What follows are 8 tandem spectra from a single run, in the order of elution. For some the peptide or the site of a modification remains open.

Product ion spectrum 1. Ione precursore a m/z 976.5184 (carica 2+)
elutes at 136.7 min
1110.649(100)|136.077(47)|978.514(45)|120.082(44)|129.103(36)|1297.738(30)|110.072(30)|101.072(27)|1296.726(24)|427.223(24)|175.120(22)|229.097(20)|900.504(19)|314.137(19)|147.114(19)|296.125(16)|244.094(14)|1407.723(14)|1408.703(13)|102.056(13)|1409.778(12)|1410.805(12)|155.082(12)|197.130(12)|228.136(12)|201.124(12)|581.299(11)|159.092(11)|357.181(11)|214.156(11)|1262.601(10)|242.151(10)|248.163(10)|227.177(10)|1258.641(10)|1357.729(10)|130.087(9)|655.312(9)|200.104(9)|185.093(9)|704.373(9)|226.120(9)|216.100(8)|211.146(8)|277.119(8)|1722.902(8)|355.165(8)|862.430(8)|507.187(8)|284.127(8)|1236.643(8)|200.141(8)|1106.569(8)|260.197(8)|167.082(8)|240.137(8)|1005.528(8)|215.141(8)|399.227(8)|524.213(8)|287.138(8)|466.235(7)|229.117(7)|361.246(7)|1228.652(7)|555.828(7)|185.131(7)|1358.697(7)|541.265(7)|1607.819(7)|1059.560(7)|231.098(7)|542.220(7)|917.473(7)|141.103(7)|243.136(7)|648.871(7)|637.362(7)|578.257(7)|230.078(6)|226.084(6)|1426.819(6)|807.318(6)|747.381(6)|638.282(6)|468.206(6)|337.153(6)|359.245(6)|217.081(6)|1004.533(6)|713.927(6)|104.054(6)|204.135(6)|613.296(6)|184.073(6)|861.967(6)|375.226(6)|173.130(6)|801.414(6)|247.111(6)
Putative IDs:
1. NNPSELWPIGHTFGLLR with an M+1 precursor 80%
2. something unlisted 20%
Matched peaks: 102.056 immonium E | 110.072 immonium H | 120.082 immonium F | 159.092 immonium W | 175.120 y1 | 229.097 b2 | 296.125 PSE-H2O internal | 314.137 PSE internal | 427.223 PSEL internal | 524.213 b5-H2O | 542.220 b5 | 555.828 y10 2+ | 638.282 b6-NH3 | 648.871 y11 2+ | 655.312 b6 | 747.381 b13 2+ | 861.967 y15 2+ | 900.504 y8 | 1110.649 y10 | 1296.726 y11 | 1297.738 y11 M+1 | 1409.778 y12 | 1722.902 y15

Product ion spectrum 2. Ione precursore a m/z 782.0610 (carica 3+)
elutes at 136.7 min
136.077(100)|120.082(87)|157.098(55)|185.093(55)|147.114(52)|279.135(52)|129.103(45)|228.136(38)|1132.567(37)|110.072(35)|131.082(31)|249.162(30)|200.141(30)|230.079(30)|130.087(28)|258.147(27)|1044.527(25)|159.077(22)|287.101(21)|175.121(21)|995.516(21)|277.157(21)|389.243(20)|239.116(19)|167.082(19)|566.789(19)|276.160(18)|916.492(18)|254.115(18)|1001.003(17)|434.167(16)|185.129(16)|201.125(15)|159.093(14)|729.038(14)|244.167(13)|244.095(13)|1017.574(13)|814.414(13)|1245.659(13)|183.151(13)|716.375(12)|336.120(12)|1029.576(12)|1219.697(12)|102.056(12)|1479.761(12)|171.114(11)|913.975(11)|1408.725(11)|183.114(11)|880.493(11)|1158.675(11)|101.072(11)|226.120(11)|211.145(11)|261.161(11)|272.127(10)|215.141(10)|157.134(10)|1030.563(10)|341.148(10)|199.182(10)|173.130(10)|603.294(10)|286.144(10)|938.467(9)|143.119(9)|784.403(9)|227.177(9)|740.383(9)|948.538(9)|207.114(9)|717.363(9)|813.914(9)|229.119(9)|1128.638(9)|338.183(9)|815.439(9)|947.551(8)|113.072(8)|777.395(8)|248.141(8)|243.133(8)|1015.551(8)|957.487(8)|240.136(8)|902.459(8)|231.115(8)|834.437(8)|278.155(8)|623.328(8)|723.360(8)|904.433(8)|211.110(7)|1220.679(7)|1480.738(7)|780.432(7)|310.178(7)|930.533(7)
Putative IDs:
1. ASPSSSSLFAYIHDYNTLLEK with an M+1 precursor 99%
Matched peaks: 102.056 immonium E | 110.072 immonium H | 120.082 immonium F | 129.103 y1-H2O | 130.087 y1-NH3 | 131.082 a2 | 136.077 immonium Y | 147.114 y1 | 159.077 b2 | 228.136 a3 | 254.115 SPS-H2O internal | 258.147 y2-H2O | 272.127 SPS internal | 276.160 y2 | 389.243 y3 | 566.789 y9 2+ | 623.328 y10 2+ | 729.038 y19 3+ | 740.383 y12 2+ | 813.914 y13 2+ | 814.414 y13 2+ M+1 | 880.493 y7 | 913.975 y15 2+ | 957.487 y16 2+ | 995.516 y8 | 1001.003 y17 2+ | 1044.527 y18 2+ | 1132.567 y9 | 1245.659 y10 | 1408.725 y11 | 1479.761 y12

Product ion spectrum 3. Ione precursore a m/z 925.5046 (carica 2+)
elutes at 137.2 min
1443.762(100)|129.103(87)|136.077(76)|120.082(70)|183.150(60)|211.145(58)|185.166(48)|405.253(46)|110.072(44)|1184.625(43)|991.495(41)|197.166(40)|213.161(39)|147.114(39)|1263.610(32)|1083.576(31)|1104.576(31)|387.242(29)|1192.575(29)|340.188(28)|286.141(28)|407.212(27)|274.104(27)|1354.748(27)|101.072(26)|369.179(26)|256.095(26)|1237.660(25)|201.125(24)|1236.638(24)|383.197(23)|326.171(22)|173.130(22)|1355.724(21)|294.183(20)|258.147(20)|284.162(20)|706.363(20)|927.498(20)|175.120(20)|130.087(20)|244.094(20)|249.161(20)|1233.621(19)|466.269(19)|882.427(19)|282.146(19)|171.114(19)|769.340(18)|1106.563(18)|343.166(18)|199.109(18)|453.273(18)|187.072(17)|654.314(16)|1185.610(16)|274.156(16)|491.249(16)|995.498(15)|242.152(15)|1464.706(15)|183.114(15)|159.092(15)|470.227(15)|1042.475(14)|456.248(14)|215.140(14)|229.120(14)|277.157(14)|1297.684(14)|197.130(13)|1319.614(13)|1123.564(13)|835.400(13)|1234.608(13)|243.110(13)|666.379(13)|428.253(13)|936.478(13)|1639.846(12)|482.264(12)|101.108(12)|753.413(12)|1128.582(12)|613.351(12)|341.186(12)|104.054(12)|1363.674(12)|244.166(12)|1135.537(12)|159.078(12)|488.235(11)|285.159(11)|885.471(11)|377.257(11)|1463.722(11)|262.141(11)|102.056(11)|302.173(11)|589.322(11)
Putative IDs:
1. LPTTTVIQLIDYTQDK with an M+1 precursor 99%
Matched peaks: 101.072 immonium Q | 101.108 immonium K | 129.103 y1-H2O | 130.087 y1-NH3 | 136.077 immonium Y | 147.114 y1 | 183.150 a2 | 211.145 b2 | 262.141 y2 | 294.183 b3-H2O | 491.249 y4 | 613.351 b6 | 654.314 y5 | 769.340 y6 | 882.427 y7 | 995.498 y8 | 1123.564 y9 | 1236.638 y10

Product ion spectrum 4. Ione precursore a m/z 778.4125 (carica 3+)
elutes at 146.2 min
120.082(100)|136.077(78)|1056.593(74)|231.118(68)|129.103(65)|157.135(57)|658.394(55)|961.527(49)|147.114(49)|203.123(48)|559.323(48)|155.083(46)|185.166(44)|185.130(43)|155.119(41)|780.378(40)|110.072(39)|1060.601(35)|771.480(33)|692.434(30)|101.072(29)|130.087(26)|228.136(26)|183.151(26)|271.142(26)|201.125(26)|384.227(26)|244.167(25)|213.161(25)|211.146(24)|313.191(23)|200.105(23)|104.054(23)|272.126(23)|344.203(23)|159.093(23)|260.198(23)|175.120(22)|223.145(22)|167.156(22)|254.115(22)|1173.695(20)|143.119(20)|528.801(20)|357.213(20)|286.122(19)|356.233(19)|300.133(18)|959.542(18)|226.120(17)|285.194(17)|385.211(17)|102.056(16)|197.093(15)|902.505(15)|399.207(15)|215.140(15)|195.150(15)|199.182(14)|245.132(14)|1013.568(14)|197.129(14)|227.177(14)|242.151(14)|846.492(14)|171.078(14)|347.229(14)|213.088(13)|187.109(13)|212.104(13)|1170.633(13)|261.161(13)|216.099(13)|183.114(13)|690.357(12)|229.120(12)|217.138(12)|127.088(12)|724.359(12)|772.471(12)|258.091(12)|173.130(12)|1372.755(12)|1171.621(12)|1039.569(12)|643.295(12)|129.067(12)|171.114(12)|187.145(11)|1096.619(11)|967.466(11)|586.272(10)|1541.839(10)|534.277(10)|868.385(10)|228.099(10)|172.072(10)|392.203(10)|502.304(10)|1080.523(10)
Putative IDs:
1. VMLFAAGPC[Carbamidomethyl]TLNPGMIVGNQLK with an M+2 precursor 95%
Matched peaks: 101.072 immonium Q | 104.054 immonium M | 120.082 immonium F | 129.103 y1-H2O | 130.087 y1-NH3 | 147.114 y1 | 200.105 AAG internal | 203.123 a2 | 226.120 AGP internal | 231.118 b2 | 260.198 y2 | 271.142 VGN internal | 286.122 PGM internal | 300.133 GNQ internal | 344.203 b3 | 384.227 IVGN internal | 392.203 MLF internal | 399.207 PGMI internal | 502.304 y4 | 528.801 y10 2+ | 559.323 y5 | 586.272 PC[Carbamidomethyl]TLN internal | 658.394 y6 | 771.480 y7 | 959.542 y9 | 1039.569 y10-NH3 | 1056.593 y10 | 1170.633 y11

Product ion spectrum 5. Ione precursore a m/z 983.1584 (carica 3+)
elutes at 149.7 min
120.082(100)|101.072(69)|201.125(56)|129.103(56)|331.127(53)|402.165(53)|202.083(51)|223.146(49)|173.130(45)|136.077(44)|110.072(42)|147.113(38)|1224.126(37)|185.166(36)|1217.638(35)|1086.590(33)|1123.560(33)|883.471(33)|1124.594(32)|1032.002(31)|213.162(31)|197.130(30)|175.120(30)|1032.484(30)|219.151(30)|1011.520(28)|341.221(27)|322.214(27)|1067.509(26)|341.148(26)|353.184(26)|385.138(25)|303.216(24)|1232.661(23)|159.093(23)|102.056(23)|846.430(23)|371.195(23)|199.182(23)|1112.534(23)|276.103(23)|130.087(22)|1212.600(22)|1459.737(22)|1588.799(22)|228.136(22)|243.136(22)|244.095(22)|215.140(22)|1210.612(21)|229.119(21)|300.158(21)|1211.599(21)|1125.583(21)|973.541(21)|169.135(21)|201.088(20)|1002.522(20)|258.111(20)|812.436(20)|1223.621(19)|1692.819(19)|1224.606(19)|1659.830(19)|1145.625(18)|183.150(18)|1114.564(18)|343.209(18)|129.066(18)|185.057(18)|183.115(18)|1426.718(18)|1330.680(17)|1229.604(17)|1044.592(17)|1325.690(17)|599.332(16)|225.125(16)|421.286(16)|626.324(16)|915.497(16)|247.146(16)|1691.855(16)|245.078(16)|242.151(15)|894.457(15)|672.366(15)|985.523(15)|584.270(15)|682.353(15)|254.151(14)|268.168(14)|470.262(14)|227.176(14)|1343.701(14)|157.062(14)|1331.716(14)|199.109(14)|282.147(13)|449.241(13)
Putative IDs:
1. SNEAVTVLTDEQAEEIMAQLNEIDRK with an M+1 precursor 99%
Matched peaks: 101.072 immonium Q | 102.056 immonium E | 129.103 y1-H2O | 130.087 y1-NH3 | 147.113 y1 | 185.057 b2-NH3 | 202.083 b2 | 282.147 EAV-H2O internal | 300.158 EAV internal | 303.216 y2 | 331.127 b3 | 385.138 b4-NH3 | 402.165 b4 | 470.262 LNEI internal | 584.270 b6-H2O | 894.457 y15 2+ | 1086.590 y9 | 1114.564 y19-H2O 2+ | 1123.560 y19 2+ | 1217.638 y10 | 1223.621 y21 2+ | 1224.126 y21 2+ M+1 | 1588.799 y13

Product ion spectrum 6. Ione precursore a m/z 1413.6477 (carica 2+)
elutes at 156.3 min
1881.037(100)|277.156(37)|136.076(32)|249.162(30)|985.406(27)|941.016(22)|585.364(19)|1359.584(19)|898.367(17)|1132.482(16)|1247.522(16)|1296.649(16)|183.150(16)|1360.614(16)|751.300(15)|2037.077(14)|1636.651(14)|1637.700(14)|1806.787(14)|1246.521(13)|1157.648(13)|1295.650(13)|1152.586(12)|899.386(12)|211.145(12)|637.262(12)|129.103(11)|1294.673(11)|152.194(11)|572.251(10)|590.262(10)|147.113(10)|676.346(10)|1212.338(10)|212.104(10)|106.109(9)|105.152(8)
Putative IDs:
1. YIESNPISDGINYLNFSFNC[Carbamidomethyl]NESK with an M+1 precursor 85%
2. something unlisted 15%
Matched peaks: 129.103 y1-H2O | 136.076 immonium Y | 147.113 y1 | 249.162 a2 | 277.156 b2 | 637.262 y5 | 751.300 y6 | 898.367 y7 | 985.406 y8 | 1132.482 y9 | 1246.521 y10 | 1247.522 y10 M+1 | 1359.584 y11 | 1806.787 y15

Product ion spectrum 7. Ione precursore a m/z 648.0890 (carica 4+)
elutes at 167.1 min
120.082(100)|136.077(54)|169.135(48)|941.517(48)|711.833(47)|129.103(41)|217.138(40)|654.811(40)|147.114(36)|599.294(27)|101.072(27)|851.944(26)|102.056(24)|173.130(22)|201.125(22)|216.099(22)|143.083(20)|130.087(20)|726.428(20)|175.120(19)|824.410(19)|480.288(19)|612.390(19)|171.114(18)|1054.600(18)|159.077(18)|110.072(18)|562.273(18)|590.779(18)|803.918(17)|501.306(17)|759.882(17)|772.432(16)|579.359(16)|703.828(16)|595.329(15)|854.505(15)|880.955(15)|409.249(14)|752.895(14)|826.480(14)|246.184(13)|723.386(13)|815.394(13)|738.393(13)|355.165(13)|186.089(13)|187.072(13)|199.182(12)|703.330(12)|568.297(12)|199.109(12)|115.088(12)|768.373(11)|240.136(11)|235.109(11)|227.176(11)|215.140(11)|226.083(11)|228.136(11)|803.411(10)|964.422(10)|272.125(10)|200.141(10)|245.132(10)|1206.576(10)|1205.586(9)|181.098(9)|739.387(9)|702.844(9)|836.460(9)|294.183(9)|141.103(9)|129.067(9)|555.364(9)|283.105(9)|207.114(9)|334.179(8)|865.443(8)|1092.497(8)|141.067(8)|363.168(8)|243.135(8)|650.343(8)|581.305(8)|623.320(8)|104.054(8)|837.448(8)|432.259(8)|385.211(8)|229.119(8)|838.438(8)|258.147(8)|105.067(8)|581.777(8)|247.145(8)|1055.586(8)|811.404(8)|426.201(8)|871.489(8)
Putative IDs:
1. KELN[Deamidated]HLEEEGQNLLSQFVAYVK 95%
Matched peaks: 101.072 immonium Q | 102.056 immonium E | 110.072 immonium H | 120.082 immonium F | 129.103 y1-H2O | 130.087 y1-NH3 | 136.077 immonium Y | 147.114 y1 | 240.136 b2-H2O | 246.184 y2 | 258.147 b2 | 334.179 VAY internal | 363.168 SQF internal | 409.249 y3 | 480.288 y4 | 562.273 b9 2+ | 579.359 y5 | 581.777 b10-H2O 2+ | 590.779 b10 2+ | 623.320 b5 | 654.811 b11 2+ | 703.330 b12-NH3 2+ | 703.828 b12-NH3 2+ M+1 | 711.833 b12 2+ | 726.428 y6 | 768.373 b13 2+ | 837.448 y7-NH3 | 865.443 b7 | 941.517 y8 | 1054.600 y9

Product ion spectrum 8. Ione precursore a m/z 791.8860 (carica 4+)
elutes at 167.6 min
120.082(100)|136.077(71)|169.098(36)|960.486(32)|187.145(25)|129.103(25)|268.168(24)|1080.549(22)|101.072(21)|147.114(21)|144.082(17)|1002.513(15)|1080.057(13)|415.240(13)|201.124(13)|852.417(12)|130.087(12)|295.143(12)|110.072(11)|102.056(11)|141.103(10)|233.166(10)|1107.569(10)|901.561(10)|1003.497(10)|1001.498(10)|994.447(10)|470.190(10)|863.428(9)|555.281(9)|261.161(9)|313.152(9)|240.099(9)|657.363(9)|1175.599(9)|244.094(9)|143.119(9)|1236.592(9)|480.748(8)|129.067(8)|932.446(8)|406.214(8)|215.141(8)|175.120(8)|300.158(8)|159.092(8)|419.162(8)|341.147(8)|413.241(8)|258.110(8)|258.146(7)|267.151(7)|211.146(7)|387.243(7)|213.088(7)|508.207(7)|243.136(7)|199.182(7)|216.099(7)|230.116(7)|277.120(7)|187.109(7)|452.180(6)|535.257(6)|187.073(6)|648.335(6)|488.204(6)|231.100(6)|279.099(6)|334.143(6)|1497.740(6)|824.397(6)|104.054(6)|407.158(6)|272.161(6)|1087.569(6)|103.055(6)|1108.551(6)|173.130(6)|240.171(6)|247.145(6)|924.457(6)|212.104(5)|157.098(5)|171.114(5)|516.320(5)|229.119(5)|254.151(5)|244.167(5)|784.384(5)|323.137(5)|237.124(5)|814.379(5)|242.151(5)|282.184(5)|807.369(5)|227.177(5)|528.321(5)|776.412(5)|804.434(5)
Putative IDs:
1. EQTEYQTYDQLPAVFIEFPSQLEMQK with an M+2 precursor 90%
Matched peaks: 101.072 immonium Q | 102.056 a1 | 104.054 immonium M | 120.082 immonium F | 129.103 y1-H2O | 130.087 y1-NH3 | 136.077 immonium Y | 147.114 y1 | 230.116 a2 | 240.099 b2-H2O | 258.110 b2 | 258.146 y2-NH3 | 268.168 PAV internal | 282.184 LPA internal | 295.143 PSQ-H2O internal | 313.152 PSQ internal | 341.147 b3-H2O | 406.214 y3 | 407.158 YDQ internal | 415.240 PAVF internal | 470.190 b4-H2O | 480.748 y8 2+ | 488.204 b4 | 508.207 QTYD internal | 528.321 PAVFI internal | 535.257 y4 | 555.281 PSQLE internal | 648.335 y5 | 657.363 PAVFIE internal | 776.412 y6 | 863.428 y7 | 960.486 y8 | 1107.569 y9 | 1236.592 y10

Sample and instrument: Organism of origin: Candida albicans. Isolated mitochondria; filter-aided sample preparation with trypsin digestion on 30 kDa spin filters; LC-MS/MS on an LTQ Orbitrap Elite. Sample conditions: material: isolated mitochondria; extract: FASP trypsin digest. Proteolytic enzyme: trypsin. Spectra were recorded on LTQ Orbitrap Elite using HCD fragmentation.